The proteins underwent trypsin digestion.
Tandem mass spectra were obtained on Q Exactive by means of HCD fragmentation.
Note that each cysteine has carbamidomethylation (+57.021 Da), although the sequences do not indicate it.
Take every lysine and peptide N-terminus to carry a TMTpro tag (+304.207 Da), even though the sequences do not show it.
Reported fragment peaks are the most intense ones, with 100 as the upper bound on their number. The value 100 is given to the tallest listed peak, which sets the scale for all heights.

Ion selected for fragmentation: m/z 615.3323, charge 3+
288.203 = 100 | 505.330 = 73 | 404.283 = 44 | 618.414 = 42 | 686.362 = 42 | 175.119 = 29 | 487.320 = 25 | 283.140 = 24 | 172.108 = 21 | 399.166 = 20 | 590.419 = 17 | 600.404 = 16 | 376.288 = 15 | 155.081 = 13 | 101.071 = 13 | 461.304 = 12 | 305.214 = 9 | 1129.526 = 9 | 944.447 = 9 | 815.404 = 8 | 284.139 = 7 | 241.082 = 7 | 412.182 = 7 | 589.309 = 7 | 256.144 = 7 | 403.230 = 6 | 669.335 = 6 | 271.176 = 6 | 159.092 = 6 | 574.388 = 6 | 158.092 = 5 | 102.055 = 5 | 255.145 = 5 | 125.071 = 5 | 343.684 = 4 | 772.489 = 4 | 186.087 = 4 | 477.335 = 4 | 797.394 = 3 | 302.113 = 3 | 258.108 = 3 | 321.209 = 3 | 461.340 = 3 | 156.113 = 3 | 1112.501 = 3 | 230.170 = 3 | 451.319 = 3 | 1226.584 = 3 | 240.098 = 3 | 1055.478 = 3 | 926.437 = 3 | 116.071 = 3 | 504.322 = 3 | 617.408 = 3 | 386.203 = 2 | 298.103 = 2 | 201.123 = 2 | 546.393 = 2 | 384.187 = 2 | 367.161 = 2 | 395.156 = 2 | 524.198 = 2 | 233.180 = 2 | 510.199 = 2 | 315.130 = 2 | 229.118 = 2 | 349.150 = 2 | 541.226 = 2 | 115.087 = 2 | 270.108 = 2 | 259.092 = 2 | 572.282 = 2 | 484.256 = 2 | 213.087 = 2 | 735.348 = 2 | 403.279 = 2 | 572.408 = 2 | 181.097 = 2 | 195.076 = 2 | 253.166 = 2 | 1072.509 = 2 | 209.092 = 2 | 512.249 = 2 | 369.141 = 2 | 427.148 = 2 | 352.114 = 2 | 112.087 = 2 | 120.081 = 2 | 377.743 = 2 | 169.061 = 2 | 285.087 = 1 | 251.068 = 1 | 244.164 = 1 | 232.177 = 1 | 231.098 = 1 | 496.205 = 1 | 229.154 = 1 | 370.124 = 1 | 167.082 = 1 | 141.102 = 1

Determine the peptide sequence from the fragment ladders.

The precursor's neutral mass is 1842.975 Da, given m/z 615.3323 and charge 3+.

From the C-terminus, the y series, with water plus one proton (19.018) as its origin:
y1 175.119: +156.101 = R
y2 288.203: +113.084 = L/I
y3 403.230: +115.027 = D
y4 589.309: +186.079 = W
y5 686.362: +97.053 = P
y6 815.404: +129.042 = E
y7 944.447: +129.043 = E
y8 1072.509: +128.062 = Q
y9 1129.526: +57.017 = G
y10 1226.584: +97.058 = P
MH+ minus the last y ion: 617.40 = residues not identified by this step

From a start of one proton (1.007), the b ions read from the N-terminal end:
b1 404.283: +403.276 = V with the terminal +304.21
b2 505.330: +101.047 = T
b3 618.414: +113.084 = L/I
b5 772.489: +154.075 = perhaps G + P (order unknown)

Assigned peptide VTLPGQEEPWDIR, theoretical mass 1842.980 Da. The steps do not tell L from I, so the letters chosen there are not shown by the ladders.

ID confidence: 0.99
Assignments: 101.07 imm. Q | 102.06 imm. E | 112.09 imm. R-NH3 | 155.08 int PG | 158.09 y1-NH3 | 159.09 imm. W | 175.12 y1 | 186.09 int GQ | 201.12 int DI-CO | 229.12 int DI | 231.10 int EE-CO | 240.10 int QE-H2O | 241.08 int EE-H2O | 256.14 int PW-CO | 258.11 int QE | 259.09 int EE | 271.18 y2-NH3 | 283.14 int PGQ | 284.14 int PW | 288.20 y2 | 302.11 int WD | 305.21 whole tag | 315.13 int GQE | 343.68 y5++ | 376.29 a1 | 386.20 y3-NH3 | 399.17 int PWD | 403.23 y3 | 404.28 b1 | 412.18 int PGQE | 477.34 a2 | 487.32 b2-H2O | 505.33 b2 | 512.25 int PWDI | 541.23 int PGQEE | 572.28 y4-NH3 | 589.31 y4 | 590.42 a3 | 600.40 b3-H2O | 618.41 b3 | 669.34 y5-NH3 | 686.36 y5 | 772.49 b5 | 797.39 y6-H2O | 815.40 y6 | 926.44 y7-H2O | 944.45 y7 | 1055.48 y8-NH3 | 1072.51 y8 | 1112.50 y9-NH3 | 1129.53 y9 | 1226.58 y10